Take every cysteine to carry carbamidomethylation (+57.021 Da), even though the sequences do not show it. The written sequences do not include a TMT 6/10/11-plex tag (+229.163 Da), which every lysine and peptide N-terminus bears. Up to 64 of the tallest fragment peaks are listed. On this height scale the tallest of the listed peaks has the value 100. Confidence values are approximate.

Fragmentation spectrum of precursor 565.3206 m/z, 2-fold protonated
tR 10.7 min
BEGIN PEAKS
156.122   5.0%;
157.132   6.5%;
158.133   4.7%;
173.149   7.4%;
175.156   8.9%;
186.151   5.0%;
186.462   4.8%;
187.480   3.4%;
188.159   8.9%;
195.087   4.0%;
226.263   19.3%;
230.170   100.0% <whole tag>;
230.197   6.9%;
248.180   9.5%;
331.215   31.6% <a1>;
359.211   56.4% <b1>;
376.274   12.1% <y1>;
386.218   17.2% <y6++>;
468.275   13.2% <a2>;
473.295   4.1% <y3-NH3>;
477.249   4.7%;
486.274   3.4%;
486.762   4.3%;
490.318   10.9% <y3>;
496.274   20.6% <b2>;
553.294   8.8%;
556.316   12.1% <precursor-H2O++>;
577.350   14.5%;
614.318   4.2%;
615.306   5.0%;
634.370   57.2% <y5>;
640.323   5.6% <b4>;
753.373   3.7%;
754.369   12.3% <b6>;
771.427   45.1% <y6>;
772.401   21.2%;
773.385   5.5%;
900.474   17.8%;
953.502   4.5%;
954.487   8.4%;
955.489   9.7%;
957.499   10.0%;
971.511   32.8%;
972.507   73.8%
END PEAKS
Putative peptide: EHSGGGK
Chance of being right: 0.65
Close rivals: EHGSGGK (confidence 0.25); anything else (confidence 0.10)
These differ by one swap of neighbours.
Precursor neutral mass: 1128.627 Da

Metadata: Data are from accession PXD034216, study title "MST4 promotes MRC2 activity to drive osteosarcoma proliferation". organism=Homo sapiens. The sample was digested using trypsin. Peptides were fragmented with HCD and the spectra were recorded on Orbitrap Fusion.